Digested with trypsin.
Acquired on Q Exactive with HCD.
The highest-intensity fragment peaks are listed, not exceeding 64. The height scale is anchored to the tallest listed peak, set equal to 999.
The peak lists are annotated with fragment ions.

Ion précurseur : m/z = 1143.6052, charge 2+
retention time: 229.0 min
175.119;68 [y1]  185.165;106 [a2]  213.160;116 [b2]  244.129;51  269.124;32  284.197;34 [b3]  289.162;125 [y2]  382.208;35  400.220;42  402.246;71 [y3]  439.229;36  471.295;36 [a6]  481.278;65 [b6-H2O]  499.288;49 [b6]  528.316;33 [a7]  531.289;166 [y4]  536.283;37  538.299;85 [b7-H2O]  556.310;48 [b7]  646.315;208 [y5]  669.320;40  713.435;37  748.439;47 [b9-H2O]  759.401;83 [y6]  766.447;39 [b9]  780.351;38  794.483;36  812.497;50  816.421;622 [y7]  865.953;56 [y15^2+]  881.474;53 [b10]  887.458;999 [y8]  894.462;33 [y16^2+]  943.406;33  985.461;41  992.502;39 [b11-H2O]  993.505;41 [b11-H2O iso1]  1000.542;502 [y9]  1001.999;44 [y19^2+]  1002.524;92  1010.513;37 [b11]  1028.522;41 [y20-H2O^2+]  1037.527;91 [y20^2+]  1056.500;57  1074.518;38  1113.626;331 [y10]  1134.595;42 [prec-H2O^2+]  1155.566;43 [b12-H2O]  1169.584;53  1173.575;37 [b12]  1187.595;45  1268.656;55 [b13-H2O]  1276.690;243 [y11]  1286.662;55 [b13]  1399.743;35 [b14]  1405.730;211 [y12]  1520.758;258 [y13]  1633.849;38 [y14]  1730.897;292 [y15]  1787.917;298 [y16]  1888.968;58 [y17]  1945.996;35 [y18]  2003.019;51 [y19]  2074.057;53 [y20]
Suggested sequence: LVAGGTGPLDEYLIAGLDEINR (almost certain)
Elemental formula: C101H164N26O34
Calculated mass: 2285.1903 Da
Precursor mass error: +2.4 ppm
Bonds covered: 20 of 21
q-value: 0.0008
Observed mass: 2285.196 Da
Cleavage: one end was not made by the enzyme
Residues the ladder does not order: L1-V2